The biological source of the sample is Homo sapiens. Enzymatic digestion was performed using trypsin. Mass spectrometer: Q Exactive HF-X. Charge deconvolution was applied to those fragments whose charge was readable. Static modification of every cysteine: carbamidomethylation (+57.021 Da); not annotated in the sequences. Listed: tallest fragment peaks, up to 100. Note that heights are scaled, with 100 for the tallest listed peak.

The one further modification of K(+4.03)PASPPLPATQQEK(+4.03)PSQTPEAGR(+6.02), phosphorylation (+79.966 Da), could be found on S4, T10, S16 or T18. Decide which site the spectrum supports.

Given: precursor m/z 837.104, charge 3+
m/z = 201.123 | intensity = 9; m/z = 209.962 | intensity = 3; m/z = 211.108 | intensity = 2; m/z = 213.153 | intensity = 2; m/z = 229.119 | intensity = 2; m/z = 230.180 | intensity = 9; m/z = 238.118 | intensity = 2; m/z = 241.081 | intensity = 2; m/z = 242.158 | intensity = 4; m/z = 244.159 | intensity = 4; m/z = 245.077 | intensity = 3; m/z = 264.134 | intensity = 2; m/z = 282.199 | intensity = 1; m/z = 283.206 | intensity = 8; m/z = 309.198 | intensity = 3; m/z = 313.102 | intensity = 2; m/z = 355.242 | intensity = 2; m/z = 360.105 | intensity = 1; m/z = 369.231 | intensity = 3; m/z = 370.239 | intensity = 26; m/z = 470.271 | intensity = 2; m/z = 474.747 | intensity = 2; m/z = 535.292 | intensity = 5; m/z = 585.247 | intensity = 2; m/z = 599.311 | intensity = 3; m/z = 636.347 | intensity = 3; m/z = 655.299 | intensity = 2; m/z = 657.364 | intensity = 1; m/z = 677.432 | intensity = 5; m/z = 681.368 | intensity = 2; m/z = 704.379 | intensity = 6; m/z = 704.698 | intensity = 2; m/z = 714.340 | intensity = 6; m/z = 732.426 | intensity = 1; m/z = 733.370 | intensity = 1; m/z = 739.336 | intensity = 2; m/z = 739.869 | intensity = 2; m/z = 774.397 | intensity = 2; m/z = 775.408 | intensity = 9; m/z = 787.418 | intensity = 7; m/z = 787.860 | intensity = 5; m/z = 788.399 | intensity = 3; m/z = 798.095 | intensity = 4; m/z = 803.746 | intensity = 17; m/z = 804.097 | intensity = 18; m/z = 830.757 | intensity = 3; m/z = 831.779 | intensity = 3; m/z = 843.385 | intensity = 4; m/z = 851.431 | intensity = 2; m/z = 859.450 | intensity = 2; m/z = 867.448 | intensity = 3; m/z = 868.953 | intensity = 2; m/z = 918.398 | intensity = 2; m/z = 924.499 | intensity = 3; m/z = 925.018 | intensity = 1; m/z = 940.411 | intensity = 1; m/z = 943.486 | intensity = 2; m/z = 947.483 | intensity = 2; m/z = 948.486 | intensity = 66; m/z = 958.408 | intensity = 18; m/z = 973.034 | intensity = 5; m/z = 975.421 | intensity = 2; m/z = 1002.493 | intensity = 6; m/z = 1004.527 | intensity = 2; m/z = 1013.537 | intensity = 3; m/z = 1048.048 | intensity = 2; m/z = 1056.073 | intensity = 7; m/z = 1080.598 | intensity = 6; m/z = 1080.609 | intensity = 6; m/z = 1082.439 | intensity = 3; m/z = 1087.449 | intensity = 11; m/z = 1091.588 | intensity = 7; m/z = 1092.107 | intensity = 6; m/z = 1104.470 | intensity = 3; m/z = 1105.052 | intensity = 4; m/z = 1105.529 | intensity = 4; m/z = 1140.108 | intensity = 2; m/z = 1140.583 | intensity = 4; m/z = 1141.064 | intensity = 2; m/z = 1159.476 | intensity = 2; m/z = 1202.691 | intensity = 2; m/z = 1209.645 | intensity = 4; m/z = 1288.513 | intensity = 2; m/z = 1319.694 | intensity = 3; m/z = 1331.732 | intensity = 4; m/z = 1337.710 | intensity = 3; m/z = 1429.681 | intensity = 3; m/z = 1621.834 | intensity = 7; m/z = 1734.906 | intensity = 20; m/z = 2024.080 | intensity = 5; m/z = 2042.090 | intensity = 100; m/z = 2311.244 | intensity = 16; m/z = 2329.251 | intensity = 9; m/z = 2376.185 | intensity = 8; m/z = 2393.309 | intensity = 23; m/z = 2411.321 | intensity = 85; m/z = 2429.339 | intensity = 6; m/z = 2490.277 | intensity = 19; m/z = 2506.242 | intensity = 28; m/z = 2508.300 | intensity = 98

The modification is assigned to S4: K(+4.03)PAS(+79.97)PPLPATQQEK(+4.03)PSQTPEAGR(+6.02). The modification must be on S4, not on T10, to fit b7 at 775.408, y16 at 1734.906 and y19 at 2042.090. S4 accounts for y9 at 948.486, y16 at 1734.906 and y19 at 2042.090, which S16 cannot do. Evidence: y9 at 948.486, y16 at 1734.906 and y19 at 2042.090. Fits S4. Does not fit T18.

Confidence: firm
Annotation:
309.198 y3
535.292 y5
636.347 y6
851.431 y8
948.486 y9
474.747 y9++
1080.609 y10
1209.645 y11
1337.710 y12
1734.906 y16
924.499 y17++
973.034 y18++
2042.090 y19
1105.052 y20++
1140.583 y21++
230.180 b2
775.408 b7
943.486 b9
211.108 y4-NH3++
1319.694 y12-H2O
859.450 y16-NH3++
2024.080 y19-H2O
1056.073 y20-H3PO4++
1091.588 y21-H3PO4++
1140.108 y22-H3PO4++
213.153 b2-NH3
283.206 b3-H2O
370.239 b4-H3PO4
677.432 b7-H3PO4
1202.691 b12-H3PO4
1331.732 b13-H3PO4
732.426 b14-H3PO4++